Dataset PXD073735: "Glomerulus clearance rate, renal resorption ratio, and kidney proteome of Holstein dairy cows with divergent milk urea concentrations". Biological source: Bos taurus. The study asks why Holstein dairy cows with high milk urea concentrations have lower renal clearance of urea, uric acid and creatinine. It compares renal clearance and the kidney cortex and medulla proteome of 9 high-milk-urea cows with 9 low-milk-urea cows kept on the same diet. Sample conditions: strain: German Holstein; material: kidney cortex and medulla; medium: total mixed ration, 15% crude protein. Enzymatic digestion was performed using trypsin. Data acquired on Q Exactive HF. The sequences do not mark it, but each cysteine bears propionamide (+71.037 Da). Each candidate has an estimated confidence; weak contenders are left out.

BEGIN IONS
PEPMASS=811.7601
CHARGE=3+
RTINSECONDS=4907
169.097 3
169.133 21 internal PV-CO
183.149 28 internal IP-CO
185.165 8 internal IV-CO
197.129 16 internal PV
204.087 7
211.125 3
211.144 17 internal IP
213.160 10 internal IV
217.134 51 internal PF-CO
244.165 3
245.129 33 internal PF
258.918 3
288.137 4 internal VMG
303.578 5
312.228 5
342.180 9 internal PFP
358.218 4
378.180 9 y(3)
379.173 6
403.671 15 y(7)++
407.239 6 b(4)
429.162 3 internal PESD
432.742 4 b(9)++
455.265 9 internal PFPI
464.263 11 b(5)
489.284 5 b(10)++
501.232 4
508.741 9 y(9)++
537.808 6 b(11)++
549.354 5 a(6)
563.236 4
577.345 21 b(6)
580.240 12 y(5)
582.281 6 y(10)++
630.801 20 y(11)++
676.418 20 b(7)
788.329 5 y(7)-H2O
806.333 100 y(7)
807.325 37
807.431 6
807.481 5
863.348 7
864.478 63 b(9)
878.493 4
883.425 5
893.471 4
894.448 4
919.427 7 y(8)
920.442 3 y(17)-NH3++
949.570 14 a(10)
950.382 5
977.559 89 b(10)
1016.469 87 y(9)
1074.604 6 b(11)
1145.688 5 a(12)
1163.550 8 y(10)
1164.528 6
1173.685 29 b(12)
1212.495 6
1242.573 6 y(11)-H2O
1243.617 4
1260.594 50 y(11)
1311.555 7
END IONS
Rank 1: AVVHGIVMGIPVPFPIPESDGCK 99%
Mods: only the fixed ones | Mass error: -0.5 ppm | Matched intensity: 85% | Bond coverage: 14 of 22 | Protein: NPC intracellular cholesterol transporter 2 (NPC2, P79345) | Location: 72-94 | Protein's organism: Bos taurus | Neutral mass: 2432.258 Da | Stretches of unproven order: A1-H4, M8-G9, P17-E18, S19-D20, G21-K23